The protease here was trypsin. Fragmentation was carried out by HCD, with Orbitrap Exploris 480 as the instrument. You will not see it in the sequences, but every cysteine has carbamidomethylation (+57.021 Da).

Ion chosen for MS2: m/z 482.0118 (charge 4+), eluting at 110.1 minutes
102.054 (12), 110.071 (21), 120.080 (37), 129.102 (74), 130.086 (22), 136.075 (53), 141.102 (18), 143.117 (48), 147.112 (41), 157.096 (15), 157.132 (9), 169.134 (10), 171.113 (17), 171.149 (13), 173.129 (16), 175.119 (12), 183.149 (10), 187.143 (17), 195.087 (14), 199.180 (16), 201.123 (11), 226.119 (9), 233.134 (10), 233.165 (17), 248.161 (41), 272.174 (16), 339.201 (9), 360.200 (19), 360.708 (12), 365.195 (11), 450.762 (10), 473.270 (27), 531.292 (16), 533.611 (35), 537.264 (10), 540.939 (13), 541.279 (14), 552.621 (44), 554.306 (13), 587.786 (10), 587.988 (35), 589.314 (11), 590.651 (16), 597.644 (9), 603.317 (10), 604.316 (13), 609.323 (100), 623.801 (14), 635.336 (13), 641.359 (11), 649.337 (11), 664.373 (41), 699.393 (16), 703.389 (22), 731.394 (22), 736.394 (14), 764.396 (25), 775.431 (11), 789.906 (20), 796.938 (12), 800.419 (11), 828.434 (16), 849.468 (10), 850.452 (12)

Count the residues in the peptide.
The peptide has 18 residues.

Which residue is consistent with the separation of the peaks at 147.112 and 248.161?
It works out to 101.049, which fits threonine (T) (residue mass 101.048).

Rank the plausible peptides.
1. VGIGHGNLAAM[Oxidation]LLREETK (prob. 99%)

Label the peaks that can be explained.
imm E at 102.054; imm H at 110.071; a2 at 129.102; y1-NH3 at 130.086; y1 at 147.112; b2 at 157.096; y2 at 248.161; internal GIGH at 365.195; y14³⁺ at 533.611; y15³⁺ at 552.621; y10²⁺ at 589.314; y17³⁺ at 609.323; b7 at 635.336; y13-CH4SO²⁺ at 699.393; y13²⁺ at 731.394; y6 at 775.431; y15²⁺ at 828.434

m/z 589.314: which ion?
The m/z 589.314 peak is y10²⁺, meaning the last 10 residues (AAMLLREETK), charge 2+.

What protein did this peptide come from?
GGGtGRT protein (BT_0173, Q8ABD7, Bacteroides thetaiotaomicron), residues 103 to 120 (shared; other genes: 14).

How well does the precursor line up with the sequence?
The deviation from the calculated m/z of 482.0123 is -1.0 ppm.